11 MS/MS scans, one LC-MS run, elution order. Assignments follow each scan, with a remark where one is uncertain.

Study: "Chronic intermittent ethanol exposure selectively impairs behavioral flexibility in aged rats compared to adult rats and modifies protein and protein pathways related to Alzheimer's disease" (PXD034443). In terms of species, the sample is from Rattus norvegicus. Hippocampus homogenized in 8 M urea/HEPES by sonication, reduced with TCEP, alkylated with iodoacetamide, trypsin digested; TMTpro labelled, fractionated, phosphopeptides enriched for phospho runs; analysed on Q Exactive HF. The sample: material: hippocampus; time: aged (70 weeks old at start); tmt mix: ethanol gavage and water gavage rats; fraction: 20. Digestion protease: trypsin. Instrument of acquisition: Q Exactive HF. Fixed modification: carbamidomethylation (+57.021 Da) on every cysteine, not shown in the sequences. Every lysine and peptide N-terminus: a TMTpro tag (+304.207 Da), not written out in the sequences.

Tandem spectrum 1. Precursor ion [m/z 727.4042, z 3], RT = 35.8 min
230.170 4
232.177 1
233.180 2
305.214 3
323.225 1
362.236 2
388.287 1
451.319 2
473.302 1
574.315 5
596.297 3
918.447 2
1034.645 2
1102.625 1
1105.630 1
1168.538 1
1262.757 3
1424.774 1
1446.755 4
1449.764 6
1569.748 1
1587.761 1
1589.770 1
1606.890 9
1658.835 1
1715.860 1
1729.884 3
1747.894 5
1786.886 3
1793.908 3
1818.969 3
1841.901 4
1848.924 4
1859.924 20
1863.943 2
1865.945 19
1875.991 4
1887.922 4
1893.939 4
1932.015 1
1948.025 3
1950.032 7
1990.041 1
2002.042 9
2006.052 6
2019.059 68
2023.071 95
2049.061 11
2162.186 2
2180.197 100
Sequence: GPDSGAEVEKEK with a sodium ion in place of a proton (+21.982 Da) (unlocalised)
Reliability: toss-up
Observed mass: 2179.191 Da
Peak annotations: p (2180.197) | y9 (1606.890) | b3 (574.315) | y11 (1818.969) | y5 (1262.757) | intact tag (305.214) | b11 (1729.884) | b1 (362.236) | y1 (451.319) | b7 (918.447) | b9 (1168.538)

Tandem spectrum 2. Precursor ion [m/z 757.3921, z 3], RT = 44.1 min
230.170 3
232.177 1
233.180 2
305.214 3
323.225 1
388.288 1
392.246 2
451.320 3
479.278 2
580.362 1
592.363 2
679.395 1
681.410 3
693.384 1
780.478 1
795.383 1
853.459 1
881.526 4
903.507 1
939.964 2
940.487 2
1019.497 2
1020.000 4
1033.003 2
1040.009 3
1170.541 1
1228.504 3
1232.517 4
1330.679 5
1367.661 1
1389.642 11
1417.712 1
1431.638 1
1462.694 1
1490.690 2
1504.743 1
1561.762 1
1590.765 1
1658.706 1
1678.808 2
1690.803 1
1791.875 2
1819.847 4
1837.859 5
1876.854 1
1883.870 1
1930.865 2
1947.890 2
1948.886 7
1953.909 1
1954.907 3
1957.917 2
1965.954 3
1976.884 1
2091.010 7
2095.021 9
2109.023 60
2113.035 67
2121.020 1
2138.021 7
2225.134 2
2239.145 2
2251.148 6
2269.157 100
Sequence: SSLSSSSPSAGDTVTEK, carrying a sodium ion in place of a proton (+21.982 Da) at an undetermined site
Reliability: toss-up
Observed mass: 2269.154 Da
Peak annotations: b12 (1389.642) | y10 (1330.679) | y5 (881.526) | b16 (1819.847) | y3 (681.410) | y1 (451.320) | intact tag (305.214) | b13 (1490.690) | y14 (1678.808) | b7 (940.487) | b1 (392.246) | y15 (1791.875) | b3 (592.363) | y16++ (939.964) | b2 (479.278) | b4 (679.395) | y2 (580.362) | y11 (1417.712) | b15 (1690.803) | y12 (1504.743) | a13 (1462.694) | y4 (780.478) | b6 (853.459)

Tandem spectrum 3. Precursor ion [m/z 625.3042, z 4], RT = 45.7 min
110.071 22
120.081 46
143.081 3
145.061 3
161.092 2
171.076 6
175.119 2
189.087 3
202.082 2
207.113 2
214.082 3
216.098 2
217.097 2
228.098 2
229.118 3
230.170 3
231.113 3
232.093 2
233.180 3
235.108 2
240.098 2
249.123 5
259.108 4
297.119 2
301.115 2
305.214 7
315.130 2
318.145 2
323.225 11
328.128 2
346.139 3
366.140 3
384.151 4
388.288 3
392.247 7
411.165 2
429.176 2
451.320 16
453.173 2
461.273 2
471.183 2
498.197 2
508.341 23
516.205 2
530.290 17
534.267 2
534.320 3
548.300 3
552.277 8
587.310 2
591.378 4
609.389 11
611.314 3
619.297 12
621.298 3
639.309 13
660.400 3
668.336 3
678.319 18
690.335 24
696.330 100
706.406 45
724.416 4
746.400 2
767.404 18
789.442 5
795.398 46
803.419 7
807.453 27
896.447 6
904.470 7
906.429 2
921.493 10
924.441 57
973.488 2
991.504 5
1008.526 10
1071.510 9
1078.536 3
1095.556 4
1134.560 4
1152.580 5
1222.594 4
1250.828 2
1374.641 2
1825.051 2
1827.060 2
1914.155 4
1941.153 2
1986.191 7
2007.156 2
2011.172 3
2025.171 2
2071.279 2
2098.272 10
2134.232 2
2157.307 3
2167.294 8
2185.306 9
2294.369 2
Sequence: SCSGVEFSTSGSSNT[Dehydrated]DTGK
Reliability: toss-up
Lower-ranked matches: SCSGVEFSTSGSSNTD[Dehydrated]TGK - long shot
Organism: Rattus norvegicus; Observed mass: 2497.188 Da
Peak annotations, assuming the first: b4 (696.330) | b6 (924.441) | imm F (120.081) | b5 (795.398) | y4-H2O (706.406) | y5 (807.453) | y2 (508.341) | b4-H2O (678.319) | a5 (767.404) | y1 (451.320) | b3 (639.309) | y3 (609.389) | y6 (921.493) | y7 (1008.526) | b7 (1071.510) | b2 (552.277) | y6-NH3 (904.470) | intact tag (305.214) | b1 (392.247) | int(ST-H2O) (171.076) | a6 (896.447) | y7-NH3 (991.504) | y5-H2O (789.442) | y9 (1152.580) | y8 (1095.556) | y4 (724.416) | y3-H2O (591.378) | y10-NH3 (1222.594) | b3-H2O (621.298) | a4 (668.336) | int(ST) (189.087) | int(SGS-H2O) (214.082) | y8-NH3 (1078.536) | int(SG) (145.061) | a3 (611.314) | int(VE) (229.118) | int(ST-CO) (161.092) | b2-H2O (534.267) | int(FS-CO) (207.113) | int(SN) (202.082) | int(SGS) (232.093) | int(FS) (235.108) | b6-H2O (906.429) | int(FS-H2O) (217.097)

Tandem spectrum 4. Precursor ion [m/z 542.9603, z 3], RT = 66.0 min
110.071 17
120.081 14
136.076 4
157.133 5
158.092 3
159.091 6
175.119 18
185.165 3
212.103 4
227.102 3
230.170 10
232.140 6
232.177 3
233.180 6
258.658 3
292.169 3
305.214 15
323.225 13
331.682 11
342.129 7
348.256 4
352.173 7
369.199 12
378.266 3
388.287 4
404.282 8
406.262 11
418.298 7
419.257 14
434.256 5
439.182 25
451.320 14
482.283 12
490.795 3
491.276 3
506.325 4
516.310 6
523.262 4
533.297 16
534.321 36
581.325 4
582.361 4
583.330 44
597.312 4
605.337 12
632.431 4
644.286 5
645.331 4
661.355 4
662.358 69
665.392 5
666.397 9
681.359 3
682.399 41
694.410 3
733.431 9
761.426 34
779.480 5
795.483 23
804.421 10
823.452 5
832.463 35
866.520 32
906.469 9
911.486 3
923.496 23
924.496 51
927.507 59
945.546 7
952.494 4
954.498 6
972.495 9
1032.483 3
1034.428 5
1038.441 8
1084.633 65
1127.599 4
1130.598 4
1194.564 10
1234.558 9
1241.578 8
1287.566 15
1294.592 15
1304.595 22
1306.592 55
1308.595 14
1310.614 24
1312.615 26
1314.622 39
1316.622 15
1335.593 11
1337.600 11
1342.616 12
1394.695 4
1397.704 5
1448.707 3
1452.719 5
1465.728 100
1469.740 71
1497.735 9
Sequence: EFIEAEMK with a sodium ion in place of a proton (+21.982 Da); the site is not settled
Reliability: toss-up
Observed mass: 1625.859 Da
Peak annotations: intact tag (305.214) | imm F (120.081) | y1 (451.320) | a1 (406.262) | y4 (804.421) | b4 (823.452) | b1 (434.256) | y7++ (597.312) | y2 (582.361) | b2 (581.325) | b3 (694.410)

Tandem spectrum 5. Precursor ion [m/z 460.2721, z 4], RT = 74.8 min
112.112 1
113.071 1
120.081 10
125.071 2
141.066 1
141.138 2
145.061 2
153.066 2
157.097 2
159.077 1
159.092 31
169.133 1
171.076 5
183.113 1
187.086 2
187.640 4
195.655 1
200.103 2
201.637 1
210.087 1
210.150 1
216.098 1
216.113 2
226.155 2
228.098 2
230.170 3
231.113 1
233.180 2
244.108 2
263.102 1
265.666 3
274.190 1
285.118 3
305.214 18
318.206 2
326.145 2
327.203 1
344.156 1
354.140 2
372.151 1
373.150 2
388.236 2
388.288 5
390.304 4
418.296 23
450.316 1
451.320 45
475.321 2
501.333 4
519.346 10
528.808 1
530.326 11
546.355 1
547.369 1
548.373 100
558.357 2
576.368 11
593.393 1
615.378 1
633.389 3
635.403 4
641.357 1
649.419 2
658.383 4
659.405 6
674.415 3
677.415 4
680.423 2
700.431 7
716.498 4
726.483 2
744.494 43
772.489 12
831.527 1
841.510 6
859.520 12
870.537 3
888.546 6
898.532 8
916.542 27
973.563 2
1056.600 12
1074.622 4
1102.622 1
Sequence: LTGTLS[Dehydrated]GWTSPK
Reliability: likely
Lower-ranked matches: LTGT[Dehydrated]LSGWTSPK - long shot
Organism: Rattus norvegicus; Observed mass: 1837.059 Da
Peak annotations, assuming the first: y2 (548.373) | y1 (451.320) | imm W (159.092) | b7 (916.542) | b1 (418.296) | intact tag (305.214) | b5-H2O (772.489) | b6 (859.520) | b3 (576.368) | b2 (519.346) | b7-H2O (898.532) | b4-H2O (659.405) | a7 (888.546) | b6-H2O (841.510) | b2-H2O (501.333) | a1 (390.304) | b4 (677.415) | a8 (1074.622) | y3 (635.403) | a4 (649.419) | y3++ (318.206) | int(GW) (244.108) | int(GW-CO) (216.113) | b3-H2O (558.357) | b8 (1102.622) | int(TG-H2O) (141.066) | int(TG) (159.077) | int(LS[Dehydrated]) (183.113) | a6 (831.527)

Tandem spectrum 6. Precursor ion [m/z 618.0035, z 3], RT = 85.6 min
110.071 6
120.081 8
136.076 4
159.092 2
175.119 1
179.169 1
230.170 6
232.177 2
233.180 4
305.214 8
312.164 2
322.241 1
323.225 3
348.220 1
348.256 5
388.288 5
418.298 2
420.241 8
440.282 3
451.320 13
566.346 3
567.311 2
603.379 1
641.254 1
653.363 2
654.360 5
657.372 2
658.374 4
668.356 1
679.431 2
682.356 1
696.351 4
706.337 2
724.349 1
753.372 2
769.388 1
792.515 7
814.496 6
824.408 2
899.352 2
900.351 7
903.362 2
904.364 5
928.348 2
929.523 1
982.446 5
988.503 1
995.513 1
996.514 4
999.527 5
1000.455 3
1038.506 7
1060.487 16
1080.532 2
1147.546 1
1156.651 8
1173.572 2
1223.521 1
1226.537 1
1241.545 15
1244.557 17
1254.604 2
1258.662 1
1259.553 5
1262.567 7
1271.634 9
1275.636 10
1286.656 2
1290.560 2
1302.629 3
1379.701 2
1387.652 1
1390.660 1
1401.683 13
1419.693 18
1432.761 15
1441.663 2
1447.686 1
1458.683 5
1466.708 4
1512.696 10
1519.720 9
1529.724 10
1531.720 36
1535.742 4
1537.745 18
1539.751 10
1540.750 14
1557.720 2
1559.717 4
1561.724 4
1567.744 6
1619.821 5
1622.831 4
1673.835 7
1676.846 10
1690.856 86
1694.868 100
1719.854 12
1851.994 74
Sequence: DFEGAVDLLDK, carrying a sodium ion in place of a proton (+21.982 Da) at an undetermined site
Reliability: toss-up
Observed mass: 1850.989 Da
Peak annotations: p (1851.994) | b7 (1060.487) | y10 (1432.761) | b10 (1401.683) | y1 (451.320) | b1 (420.241) | intact tag (305.214) | y8 (1156.651) | imm F (120.081) | y4 (792.515) | b3 (696.351) | y2 (566.346) | b2 (567.311) | b5 (824.408) | b4 (753.372) | b8 (1173.572) | b9 (1286.656) | y3 (679.431) | a9 (1258.662) | y5 (929.523) | a3 (668.356)

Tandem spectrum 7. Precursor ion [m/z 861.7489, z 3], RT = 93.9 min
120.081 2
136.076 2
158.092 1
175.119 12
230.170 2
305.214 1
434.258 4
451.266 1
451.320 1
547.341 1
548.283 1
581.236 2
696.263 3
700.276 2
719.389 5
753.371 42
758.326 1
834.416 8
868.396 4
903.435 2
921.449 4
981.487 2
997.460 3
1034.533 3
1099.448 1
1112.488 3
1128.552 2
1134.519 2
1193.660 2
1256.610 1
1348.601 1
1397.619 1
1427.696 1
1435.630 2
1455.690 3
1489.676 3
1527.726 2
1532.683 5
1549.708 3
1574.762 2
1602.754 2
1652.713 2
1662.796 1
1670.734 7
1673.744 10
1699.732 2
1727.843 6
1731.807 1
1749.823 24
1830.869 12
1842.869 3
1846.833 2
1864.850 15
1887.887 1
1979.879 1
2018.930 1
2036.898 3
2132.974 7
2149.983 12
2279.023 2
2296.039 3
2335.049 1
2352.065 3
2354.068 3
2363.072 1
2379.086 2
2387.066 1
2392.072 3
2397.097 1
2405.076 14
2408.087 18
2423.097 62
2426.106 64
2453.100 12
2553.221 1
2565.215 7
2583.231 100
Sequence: unknown
Observed mass: 2582.225 Da

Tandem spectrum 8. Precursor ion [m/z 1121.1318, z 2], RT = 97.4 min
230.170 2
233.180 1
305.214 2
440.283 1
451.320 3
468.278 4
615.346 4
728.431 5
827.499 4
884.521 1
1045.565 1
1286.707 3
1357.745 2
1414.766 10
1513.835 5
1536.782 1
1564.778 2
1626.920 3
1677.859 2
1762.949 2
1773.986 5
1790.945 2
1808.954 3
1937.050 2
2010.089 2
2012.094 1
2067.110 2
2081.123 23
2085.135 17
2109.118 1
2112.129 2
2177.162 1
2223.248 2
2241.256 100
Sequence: YFLVGAGAIGCELLK, carrying a sodium ion in place of a proton (+21.982 Da) at an undetermined site
Reliability: very likely
Observed mass: 2240.249 Da
Peak annotations: p (2241.256) | y11 (1414.766) | y12 (1513.835) | b3 (728.431) | y14 (1773.986) | b1 (468.278) | b2 (615.346) | b4 (827.499) | y13 (1626.920) | y1 (451.320) | y9 (1286.707) | b14 (1790.945) | b12 (1564.778) | a14 (1762.949) | intact tag (305.214) | b13 (1677.859) | y10 (1357.745) | a1 (440.283) | y6 (1045.565) | b5 (884.521) | a12 (1536.782)

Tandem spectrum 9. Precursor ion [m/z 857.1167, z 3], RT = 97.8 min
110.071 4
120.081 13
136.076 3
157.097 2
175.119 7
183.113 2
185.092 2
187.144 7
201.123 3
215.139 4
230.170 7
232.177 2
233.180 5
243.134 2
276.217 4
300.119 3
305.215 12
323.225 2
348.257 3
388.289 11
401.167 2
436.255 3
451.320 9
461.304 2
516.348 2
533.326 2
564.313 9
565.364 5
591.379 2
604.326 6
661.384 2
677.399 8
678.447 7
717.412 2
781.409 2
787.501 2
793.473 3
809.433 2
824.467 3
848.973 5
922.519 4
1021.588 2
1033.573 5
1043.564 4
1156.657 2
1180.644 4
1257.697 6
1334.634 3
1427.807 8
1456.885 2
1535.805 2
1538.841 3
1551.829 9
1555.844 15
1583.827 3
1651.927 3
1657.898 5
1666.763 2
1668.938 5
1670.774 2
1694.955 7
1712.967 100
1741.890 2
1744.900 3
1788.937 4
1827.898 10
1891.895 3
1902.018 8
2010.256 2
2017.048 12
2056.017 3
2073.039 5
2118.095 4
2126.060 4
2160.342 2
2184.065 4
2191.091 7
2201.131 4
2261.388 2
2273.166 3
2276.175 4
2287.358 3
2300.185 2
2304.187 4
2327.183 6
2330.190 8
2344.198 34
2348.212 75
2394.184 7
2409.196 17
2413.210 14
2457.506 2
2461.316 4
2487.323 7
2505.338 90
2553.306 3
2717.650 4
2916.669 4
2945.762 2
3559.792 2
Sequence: M[Oxidation]TDIMTEGITIVEDINK, carrying a sodium ion in place of a proton (+21.982 Da) at an undetermined site
Reliability: toss-up
Observed mass: 2568.328 Da
Peak annotations: y15 (2017.048) | intact tag (305.215) | b14-CH4SO (1827.898) | y1 (451.320) | y14 (1902.018) | y10 (1427.807) | y3 (678.447) | b3-CH4SO (604.326) | y8 (1257.697) | y12 (1657.898) | y2 (565.364) | y16 (2118.095) | y6 (1043.564) | y13 (1788.937) | y4 (793.473) | b14 (1891.895) | y11-H2O (1538.841) | b4-CH4SO (717.412) | y7 (1156.657) | b4 (781.409)

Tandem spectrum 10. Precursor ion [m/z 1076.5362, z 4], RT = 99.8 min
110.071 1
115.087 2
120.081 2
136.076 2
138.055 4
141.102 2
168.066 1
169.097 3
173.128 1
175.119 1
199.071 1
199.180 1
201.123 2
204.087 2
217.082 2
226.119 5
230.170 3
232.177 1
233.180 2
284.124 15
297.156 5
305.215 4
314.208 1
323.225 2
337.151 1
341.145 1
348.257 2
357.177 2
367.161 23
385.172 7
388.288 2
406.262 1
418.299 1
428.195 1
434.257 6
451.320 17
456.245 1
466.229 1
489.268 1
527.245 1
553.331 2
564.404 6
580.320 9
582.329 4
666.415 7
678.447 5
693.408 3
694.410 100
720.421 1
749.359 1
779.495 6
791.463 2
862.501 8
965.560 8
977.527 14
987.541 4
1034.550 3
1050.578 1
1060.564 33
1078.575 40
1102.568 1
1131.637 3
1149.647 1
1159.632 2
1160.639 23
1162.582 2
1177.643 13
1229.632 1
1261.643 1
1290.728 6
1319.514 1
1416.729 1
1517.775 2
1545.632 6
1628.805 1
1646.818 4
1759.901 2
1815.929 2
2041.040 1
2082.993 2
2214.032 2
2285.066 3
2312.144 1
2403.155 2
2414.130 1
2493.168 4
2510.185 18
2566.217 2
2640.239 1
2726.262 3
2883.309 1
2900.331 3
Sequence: EFIPADTVLLSSSEPQAMCYIETSNLDGETNLK plus a sodium ion in place of a proton (+21.982 Da), site not determined
Reliability: very likely
Organism: Rattus norvegicus; Observed mass: 4302.116 Da
Peak annotations: b3 (694.410) | b7 (1078.575) | b7-H2O (1060.564) | y19 (2510.185) | y1 (451.320) | int(PAD) (284.124) | b6 (977.527) | b8 (1177.643) | y6 (965.560) | b5 (862.501) | int(PADT) (385.172) | a3 (666.415) | y4 (779.495) | y2 (564.404) | b1 (434.257) | b9 (1290.728) | y3 (678.447) | int(PQA) (297.156) | int(PQ) (226.119) | intact tag (305.215) | y19-NH3 (2493.168) | y12 (1646.818) | y23 (2900.331) | int(PA) (169.097) | y17 (2285.066) | y21 (2726.262) | y13 (1759.901) | b4 (791.463) | b8-H2O (1159.632) | y15 (2082.993) | y11 (1517.775) | imm F (120.081) | imm Y (136.076) | y16 (2214.032) | int(TV) (201.123) | int(PA-CO) (141.102) | int(DT) (217.082) | a2 (553.331) | int(DT-H2O) (199.071) | int(TV-CO) (173.128) | y10 (1416.729) | a8 (1149.647) | y7 (1102.568) | y12-H2O (1628.805) | int(PQAM) (428.195) | y23-NH3 (2883.309) | int(TVL) (314.208) | a1 (406.262) | a7 (1050.578)

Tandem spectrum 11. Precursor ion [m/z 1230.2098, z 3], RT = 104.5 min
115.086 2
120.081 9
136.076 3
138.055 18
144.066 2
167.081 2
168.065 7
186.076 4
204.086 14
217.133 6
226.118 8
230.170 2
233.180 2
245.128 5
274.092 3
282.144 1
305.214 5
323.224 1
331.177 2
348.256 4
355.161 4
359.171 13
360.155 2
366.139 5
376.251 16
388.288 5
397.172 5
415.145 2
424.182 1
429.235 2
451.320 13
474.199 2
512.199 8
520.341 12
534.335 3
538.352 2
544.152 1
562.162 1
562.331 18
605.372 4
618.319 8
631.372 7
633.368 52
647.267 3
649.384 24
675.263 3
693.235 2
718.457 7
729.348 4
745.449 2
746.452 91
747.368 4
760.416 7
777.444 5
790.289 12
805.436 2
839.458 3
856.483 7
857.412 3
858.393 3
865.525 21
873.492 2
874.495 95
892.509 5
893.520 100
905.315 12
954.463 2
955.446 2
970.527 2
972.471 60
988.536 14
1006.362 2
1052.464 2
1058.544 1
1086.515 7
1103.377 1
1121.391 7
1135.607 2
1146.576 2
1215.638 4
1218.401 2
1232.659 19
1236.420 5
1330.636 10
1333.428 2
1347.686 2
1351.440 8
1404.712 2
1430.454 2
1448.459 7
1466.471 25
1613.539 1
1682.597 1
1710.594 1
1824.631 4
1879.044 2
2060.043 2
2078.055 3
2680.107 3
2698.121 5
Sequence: AWALFPPSDDYDDTDDDDPFNPQES[Phospho]K
Reliability: near certain
Modifications: phosphorylation on S25; Monoisotopic mass: 3687.6063 Da; Share of listed intensity explained: 75%; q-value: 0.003; Organism: Rattus norvegicus; Observed mass: 3687.608 Da; Residues whose order the peaks leave open: P6-D10, Y11-D18, P19-F20, P22-Q23
Peak annotations: b5 (893.520) | y5-H3PO4 (874.495) | b4 (746.452) | y5 (972.471) | b3 (633.368) | y3-H3PO4 (649.384) | a5 (865.525) | y8-H3PO4 (1232.659) | b2 (562.331) | b1 (376.251) | y6-H3PO4 (988.536) | y1 (451.320) | int(PFN) (359.171) | y2-H3PO4 (520.341) | y8 (1330.636) | imm F (120.081) | y2 (618.319) | int(PQ) (226.118) | int(PPSDD) (512.199) | y6 (1086.515) | a4 (718.457) | int(FP-CO) (217.133) | int(FP) (245.128) | y4-H3PO4 (777.444) | y21-H3PO4 (2698.121) | int(PPSD) (397.172) | intact tag (305.214) | a1 (348.256) | a3 (605.372) | int(PQE) (355.161) | y3-H2O (729.348) | y3 (747.368) | a2 (534.335) | int(PPSDDY) (675.263) | y4-NH3 (858.393) | imm Y (136.076) | y4-H2O (857.412) | y5-NH3 (955.446) | int(DPFN) (474.199) | y9-H3PO4 (1347.686) | int(DPF) (360.155) | y7-H3PO4 (1135.607) | y5-H2O (954.463) | b10 (1404.712) | int(PSDDYD) (693.235) | int(PSDD) (415.145) | int(PPS) (282.144)